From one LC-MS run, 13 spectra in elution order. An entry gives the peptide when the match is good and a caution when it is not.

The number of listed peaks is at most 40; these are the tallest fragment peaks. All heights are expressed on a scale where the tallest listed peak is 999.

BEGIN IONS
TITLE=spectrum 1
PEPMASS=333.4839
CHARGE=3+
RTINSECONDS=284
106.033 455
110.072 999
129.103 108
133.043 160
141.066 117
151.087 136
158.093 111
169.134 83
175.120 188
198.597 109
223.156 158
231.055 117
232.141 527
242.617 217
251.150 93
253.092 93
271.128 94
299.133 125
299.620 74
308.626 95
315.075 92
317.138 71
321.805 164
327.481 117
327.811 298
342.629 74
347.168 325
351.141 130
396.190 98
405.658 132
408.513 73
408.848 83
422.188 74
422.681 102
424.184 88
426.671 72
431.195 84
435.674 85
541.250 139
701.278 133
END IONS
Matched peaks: y4(2+) (317.138); y6(2+) (431.195); b2 (251.150); b6(2+) (426.671); y1-H2O (129.103); y4-NH3(2+) (308.626); y6-H2O(2+) (422.188); y6-NH3(2+) (422.681); a2 (223.156); prec-H2O(3+) (327.481); prec-NH3(3+) (327.811); imm. H (110.072)
Possible sequences:
1. HIDEYRK with a calcium ion in place of two protons (+37.947 Da); the site is not settled | long shot

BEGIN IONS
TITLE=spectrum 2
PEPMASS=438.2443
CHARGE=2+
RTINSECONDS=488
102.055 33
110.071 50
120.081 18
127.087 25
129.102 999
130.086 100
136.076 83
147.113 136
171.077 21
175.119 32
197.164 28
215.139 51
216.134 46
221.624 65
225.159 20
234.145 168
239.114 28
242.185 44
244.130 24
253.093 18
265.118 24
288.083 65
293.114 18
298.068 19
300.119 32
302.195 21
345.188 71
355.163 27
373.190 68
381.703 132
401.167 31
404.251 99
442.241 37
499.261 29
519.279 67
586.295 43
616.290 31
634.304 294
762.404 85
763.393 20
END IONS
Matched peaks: y1 (147.113); y2 (234.145); y4 (404.251); y5 (519.279); y6 (634.304); y7 (762.404); y7(2+) (381.703); b2 (242.185); y1-H2O (129.102); y1-NH3 (130.086); y2-H2O (216.134); y6-H2O (616.290); y7-NH3(2+) (373.190); b2-NH3 (225.159); internal-KD (244.130); internal-DN[+0.9840]G (288.083); internal-DN[+0.9840]GI (401.167)
Possible sequences:
1. LKDN[+0.9840]GISK | near certain
Intensity explained: 75% | Backbone bonds with an ion: 6 of 7

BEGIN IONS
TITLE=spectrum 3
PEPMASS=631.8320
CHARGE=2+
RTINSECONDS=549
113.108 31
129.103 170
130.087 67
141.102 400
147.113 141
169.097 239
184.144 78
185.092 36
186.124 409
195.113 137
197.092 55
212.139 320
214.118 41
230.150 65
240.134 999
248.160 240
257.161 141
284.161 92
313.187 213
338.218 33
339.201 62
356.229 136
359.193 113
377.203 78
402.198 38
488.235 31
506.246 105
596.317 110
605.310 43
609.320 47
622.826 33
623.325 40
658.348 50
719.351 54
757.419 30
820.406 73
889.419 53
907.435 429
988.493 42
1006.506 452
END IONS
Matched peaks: y1 (147.113); y2 (248.160); y3 (377.203); y4 (506.246); y5 (605.310); y6 (719.351); y7 (820.406); y8 (907.435); y9 (1006.506); y10(2+) (596.317); b2 (257.161); b3 (356.229); b6 (658.348); b7 (757.419); y1-H2O (129.103); y1-NH3 (130.087); y2-H2O (230.150); y3-H2O (359.193); y4-H2O (488.235); y8-H2O (889.419); y9-H2O (988.493); b2-NH3 (240.134); b3-H2O (338.218); b3-NH3 (339.201); prec-H2O(2+) (622.826); prec-NH3(2+) (623.325); internal-NV-CO (186.124); internal-NV (214.118); internal-VSTN (402.198)
Possible sequences:
1. AK[+57.0215]VSTNVEETK | likely

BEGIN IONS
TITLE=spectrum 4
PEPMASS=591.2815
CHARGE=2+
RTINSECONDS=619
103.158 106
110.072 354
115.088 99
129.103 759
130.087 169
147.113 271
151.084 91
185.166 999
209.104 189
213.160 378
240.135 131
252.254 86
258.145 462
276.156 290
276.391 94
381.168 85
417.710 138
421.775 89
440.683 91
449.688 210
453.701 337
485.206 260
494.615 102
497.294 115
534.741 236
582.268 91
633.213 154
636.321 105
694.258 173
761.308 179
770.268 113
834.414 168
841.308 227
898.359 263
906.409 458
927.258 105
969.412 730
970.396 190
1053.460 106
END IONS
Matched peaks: y1 (147.113); y2 (276.156); y6 (761.308); y7(2+) (449.688); y8 (969.412); y8(2+) (485.206); y9(2+) (534.741); b2 (213.160); b8 (906.409); y1-H2O (129.103); y1-NH3 (130.087); y2-H2O (258.145); y7-H2O(2+) (440.683); a2 (185.166); internal-AH (209.104); imm. H (110.072)
Possible sequences:
1. IVAHYQGDEK and a sodium ion in place of a proton (+21.982 Da), position not fixed by the fragments | very likely

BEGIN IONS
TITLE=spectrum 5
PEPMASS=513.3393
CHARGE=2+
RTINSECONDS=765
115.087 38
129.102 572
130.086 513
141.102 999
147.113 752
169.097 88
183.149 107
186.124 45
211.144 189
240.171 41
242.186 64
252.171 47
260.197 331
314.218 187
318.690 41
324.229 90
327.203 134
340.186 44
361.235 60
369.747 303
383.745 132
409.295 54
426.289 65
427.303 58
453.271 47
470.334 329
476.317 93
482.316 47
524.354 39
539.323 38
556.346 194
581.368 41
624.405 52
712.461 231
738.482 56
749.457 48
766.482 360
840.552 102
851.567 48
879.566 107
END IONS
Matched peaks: y1 (147.113); y2 (260.197); y4 (470.334); y6 (712.461); y7 (840.552); b2 (314.218); b3 (427.303); b4 (556.346); b5(2+) (327.203); b6 (766.482); b6(2+) (383.745); b7 (879.566); y1-H2O (129.102); y1-NH3 (130.086); y2-H2O (242.186); y5-H2O (581.368); b3-H2O (409.295); b4-NH3 (539.323); b5-NH3(2+) (318.690); b6-NH3 (749.457); a6 (738.482); a7 (851.567); internal-PL-CO (183.149); internal-PL (211.144); internal-PLI (324.229); internal-LEP (340.186); internal-LEPL (453.271)
Possible sequences:
1. K[+57.0215]KLEPLIK | toss-up
2. [+57.0215]-KKLEPLIK | long shot

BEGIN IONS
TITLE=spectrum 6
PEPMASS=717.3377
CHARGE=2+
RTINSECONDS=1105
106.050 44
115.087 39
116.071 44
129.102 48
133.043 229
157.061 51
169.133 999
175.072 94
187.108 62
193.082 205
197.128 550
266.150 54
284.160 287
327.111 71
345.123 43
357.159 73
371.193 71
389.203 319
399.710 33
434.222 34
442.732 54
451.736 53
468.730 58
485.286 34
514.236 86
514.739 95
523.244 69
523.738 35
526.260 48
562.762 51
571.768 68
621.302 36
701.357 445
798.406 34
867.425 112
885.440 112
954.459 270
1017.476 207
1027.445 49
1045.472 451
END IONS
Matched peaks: y1 (106.050); y2 (193.082); y4 (389.203); b5 (485.286); b7 (701.357); b8 (798.406); b8(2+) (399.710); b9 (885.440); b10 (1045.472); b10(2+) (523.244); b11(2+) (571.768); b12(2+) (621.302); y2-H2O (175.072); y4-H2O (371.193); b9-H2O (867.425); b9-H2O(2+) (434.222); b10-H2O(2+) (514.236); b11-H2O(2+) (562.762); a10 (1017.476); internal-PV-CO (169.133); internal-VS (187.108); internal-PV (197.128); internal-PVS-H2O (266.150); internal-PVS (284.160); internal-PSC[+57.0215]-H2O (327.111); internal-PSC[+57.0215] (345.123); internal-C[+57.0215]PV (357.159); imm. C(cam) (133.043); b10-H2O(2+) 13C (514.739)
Possible sequences:
1. GTGIRTDPSC[+57.0215]PVSS | near certain
Intensity explained: 87% | Backbone bonds with an ion: 8 of 13

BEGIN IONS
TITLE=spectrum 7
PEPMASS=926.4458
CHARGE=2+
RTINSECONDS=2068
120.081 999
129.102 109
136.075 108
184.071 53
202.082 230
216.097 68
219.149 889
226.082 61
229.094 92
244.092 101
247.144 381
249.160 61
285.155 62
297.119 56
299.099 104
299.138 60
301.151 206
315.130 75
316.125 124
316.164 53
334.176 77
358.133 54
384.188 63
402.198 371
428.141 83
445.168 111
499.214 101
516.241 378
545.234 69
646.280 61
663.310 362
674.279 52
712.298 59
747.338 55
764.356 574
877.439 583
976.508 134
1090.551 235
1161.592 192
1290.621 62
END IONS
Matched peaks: y3 (301.151); y4 (402.198); y5 (516.241); y6 (663.310); y7 (764.356); y8 (877.439); y9 (976.508); y10 (1090.551); y11 (1161.592); y12 (1290.621); b2 (247.144); b3 (334.176); y1-H2O (129.102); y4-H2O (384.188); y5-NH3 (499.214); y6-NH3 (646.280); b3-H2O (316.164); b5-NH3 (545.234); b6-NH3 (674.279); a2 (219.149); internal-SN-H2O (184.071); internal-SN (202.082); internal-NT (216.097); internal-NE-H2O (226.082); internal-NN (229.094); internal-NE (244.092); internal-ANV (285.155); internal-NEA-H2O (297.119); internal-NEA (315.130); internal-SNN (316.125); internal-NNE (358.133); internal-SNNE (445.168); imm. F (120.081)
Possible sequences:
1. FVSNNEANVLTFNTN[-17.0265]GK | likely

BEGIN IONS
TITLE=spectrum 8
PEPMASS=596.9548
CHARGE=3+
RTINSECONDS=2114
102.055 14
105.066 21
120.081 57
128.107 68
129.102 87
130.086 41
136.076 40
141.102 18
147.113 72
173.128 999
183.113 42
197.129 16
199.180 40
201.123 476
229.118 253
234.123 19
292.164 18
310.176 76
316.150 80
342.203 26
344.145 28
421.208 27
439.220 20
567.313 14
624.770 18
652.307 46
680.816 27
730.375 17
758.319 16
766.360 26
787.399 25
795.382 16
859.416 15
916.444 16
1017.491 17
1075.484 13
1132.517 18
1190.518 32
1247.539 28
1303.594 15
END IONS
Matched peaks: y1 (147.113); y2 (310.176); y3 (439.220); y4 (567.313); y5 (730.375); y6 (916.444); y7 (1017.491); y8 (1132.517); y9 (1247.539); y10(2+) (680.816); b2 (201.123); b3 (316.150); y1-H2O (129.102); y1-NH3 (130.086); y2-H2O (292.164); y3-H2O (421.208); b2-H2O (183.113); a2 (173.128); internal-ID (229.118); internal-IDL (342.203); internal-LDD (344.145); imm. E (102.055); imm. Y (136.076)
Possible sequences:
1. SIDLLDDTE[+57.0215]YKEYK | toss-up
2. SIDLLDDTEYK[+57.0215]EYK | long shot

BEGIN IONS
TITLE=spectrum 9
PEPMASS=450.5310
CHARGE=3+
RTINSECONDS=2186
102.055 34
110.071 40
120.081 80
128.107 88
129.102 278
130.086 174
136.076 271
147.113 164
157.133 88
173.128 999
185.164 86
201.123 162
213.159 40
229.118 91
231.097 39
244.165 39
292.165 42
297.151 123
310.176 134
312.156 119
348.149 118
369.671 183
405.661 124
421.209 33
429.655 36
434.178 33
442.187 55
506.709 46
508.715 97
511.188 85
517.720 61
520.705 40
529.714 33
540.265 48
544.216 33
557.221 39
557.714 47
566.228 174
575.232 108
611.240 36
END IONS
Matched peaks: y1 (147.113); y2 (310.176); y4 (540.265); y8(2+) (517.720); y9(2+) (575.232); b2 (201.123); y1-H2O (129.102); y1-NH3 (130.086); y2-H2O (292.165); y3-H2O (421.209); y8-H2O(2+) (508.715); y9-H2O(2+) (566.228); a2 (173.128); internal-ID (229.118); internal-TE (231.097); imm. E (102.055); imm. Y (136.076)
Possible sequences:
1. SIDLLDDTEYK, carrying a calcium ion in place of two protons (+37.947 Da) at an undetermined site | very likely

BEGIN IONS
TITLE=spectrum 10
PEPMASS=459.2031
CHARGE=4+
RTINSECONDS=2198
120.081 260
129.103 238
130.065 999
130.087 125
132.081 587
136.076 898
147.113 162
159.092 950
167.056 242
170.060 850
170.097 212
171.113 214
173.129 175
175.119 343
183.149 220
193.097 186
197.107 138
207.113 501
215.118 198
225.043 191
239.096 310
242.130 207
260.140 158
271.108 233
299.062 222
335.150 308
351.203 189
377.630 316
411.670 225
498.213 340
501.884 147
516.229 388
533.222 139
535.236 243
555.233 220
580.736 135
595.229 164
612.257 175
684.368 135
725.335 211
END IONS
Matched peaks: y1 (175.119); y2 (335.150); y3 (498.213); y4 (612.257); y5 (725.335); y4-NH3 (595.229); a2 (260.140); imm. Y (136.076); imm. W (159.092)
Possible sequences:
1. WTPTATNGLELNYC[+57.0215]R with a calcium ion in place of two protons (+37.947 Da) (unlocalised) | toss-up

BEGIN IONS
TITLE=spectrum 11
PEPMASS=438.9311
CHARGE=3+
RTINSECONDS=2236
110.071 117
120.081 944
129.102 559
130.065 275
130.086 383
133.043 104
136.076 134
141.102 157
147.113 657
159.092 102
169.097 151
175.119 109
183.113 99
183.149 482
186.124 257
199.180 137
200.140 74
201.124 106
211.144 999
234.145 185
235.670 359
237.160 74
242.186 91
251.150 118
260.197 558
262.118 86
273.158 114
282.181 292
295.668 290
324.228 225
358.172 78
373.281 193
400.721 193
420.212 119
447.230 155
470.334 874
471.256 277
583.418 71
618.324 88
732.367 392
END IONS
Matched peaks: y1 (147.113); y2 (260.197); y3 (373.281); y4 (470.334); y4(2+) (235.670); y5 (583.418); b4 (471.256); b5 (618.324); b6 (732.367); y1-H2O (129.102); y1-NH3 (130.086); y2-H2O (242.186); b2-NH3 (282.181); b2-H2O(2+) (141.102); b6-NH3(2+) (358.172); internal-LP-CO (183.149); internal-LP (211.144); internal-FN (262.118); internal-LPL (324.228); imm. F (120.081)
Possible sequences:
1. LK[+57.0215]GDFNLPLIK | toss-up
2. [+57.0215]-LKGDFNLPLIK | long shot

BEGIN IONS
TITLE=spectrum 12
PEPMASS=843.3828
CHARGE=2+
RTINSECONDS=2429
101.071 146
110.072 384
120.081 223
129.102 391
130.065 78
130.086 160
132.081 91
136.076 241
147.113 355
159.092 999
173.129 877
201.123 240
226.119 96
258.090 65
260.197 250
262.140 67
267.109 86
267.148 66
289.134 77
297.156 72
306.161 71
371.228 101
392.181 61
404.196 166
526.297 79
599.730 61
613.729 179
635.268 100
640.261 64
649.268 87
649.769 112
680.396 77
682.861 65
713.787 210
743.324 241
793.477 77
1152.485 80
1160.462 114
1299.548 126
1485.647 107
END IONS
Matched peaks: y1 (147.113); y2 (260.197); y4 (526.297); y9 (1152.485); y10 (1299.548); y11 (1485.647); y11(2+) (743.324); b2 (201.123); b9 (1160.462); b10(2+) (649.268); b11(2+) (713.787); y1-H2O (129.102); y1-NH3 (130.086); y3-H2O (371.228); b10-H2O(2+) (640.261); a2 (173.129); internal-HE (267.109); imm. H (110.072); imm. F (120.081); imm. W (159.092); b10(2+) 13C (649.769)
Possible sequences:
1. TVWFDC[+57.0215]DLTHEIK with a sodium ion in place of a proton (+21.982 Da) (unlocalised) | very likely

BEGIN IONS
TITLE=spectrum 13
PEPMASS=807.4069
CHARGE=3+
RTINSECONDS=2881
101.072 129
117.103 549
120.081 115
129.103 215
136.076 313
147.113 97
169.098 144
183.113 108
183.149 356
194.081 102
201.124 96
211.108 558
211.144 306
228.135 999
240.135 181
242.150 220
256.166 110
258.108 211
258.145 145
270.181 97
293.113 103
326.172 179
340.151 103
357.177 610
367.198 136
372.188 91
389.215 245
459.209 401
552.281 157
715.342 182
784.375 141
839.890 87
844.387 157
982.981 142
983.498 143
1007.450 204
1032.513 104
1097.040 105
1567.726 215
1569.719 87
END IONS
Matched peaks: none
Possible sequences: no reliable match

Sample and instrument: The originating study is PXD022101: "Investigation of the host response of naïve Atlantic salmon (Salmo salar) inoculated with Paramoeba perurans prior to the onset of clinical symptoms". This one is from Salmo salar. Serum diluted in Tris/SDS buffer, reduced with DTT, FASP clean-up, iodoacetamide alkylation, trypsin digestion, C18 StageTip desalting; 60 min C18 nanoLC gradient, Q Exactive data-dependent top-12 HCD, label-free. Sample conditions: material: blood serum. Digestion was done with trypsin. The instrument in this experiment was Q Exactive; ions were fragmented by HCD.